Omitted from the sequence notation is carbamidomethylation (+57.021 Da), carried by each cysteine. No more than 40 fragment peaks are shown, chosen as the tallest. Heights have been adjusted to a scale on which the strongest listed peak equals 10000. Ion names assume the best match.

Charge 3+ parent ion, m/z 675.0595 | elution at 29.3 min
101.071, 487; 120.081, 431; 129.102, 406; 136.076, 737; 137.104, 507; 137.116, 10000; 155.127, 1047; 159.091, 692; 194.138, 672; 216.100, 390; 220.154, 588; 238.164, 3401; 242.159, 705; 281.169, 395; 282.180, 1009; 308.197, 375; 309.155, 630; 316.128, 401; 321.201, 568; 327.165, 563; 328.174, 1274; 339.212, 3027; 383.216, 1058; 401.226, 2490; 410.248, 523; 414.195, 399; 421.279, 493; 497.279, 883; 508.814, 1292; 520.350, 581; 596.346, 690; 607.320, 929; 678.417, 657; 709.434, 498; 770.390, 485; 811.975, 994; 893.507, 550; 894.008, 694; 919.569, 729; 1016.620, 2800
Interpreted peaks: 155.127 y1+ +K(+8.01), 242.159 y2+ +S, 339.212 y3+ +P, 410.248 y4+ +A, 497.279 y5+ +S, 596.346 y6+ +V, 709.434 y7+ +L, 919.569 y9+ +PL, 1016.620 y10+ +P, 508.814 y10++, 811.975 y16++, 893.507 y17++ +Y, 238.164 b2+ +TK(+8.01), 401.226 b3+ +Y, 137.116 y1-H2O+, 321.201 y3-H2O+, 220.154 b2-H2O+, 383.216 b3-H2O+, 194.138 int GK(+8.01), 281.169 int SGK(+8.01), 308.197 int PPL, 309.155 int PTQ-H2O, 327.165 int PTQ, 414.195 int PTQS, 421.279 int PPLL, 520.350 int PPLLV, 101.071 Imm-Q, 136.076 Imm-Y, 894.008 y17++ M+1
Call: TK(+8.01)YPTQSGK(+8.01)PPLLVSAPSK(+8.01)
Chance of being right: 99%
Mass error: -0.4 ppm
Explained intensity: 84%
Backbone bonds with an ion: 11 of 18
Protein match: ATP-dependent RNA helicase DDX24 (DDX24, Q9GZR7)
Order not fixed by the main ion series: T1-K2, P4-K9, P11-L12

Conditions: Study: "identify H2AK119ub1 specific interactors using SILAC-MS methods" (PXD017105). The sample was sourced from Homo sapiens. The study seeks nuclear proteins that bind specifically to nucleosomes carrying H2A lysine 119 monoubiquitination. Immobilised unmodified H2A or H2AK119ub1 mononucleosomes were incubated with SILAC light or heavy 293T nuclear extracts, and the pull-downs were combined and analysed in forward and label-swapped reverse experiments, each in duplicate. Sample details: strain: HEK293T; material: nuclear extract pull-down; extract: mononucleosome pull-down, in-gel digest; bait: H2AK119ub1 mononucleosome and unmodified H2A mononucleosome mixed. Protein digestion was performed with trypsin. Instrument and fragmentation method: Q Exactive, HCD.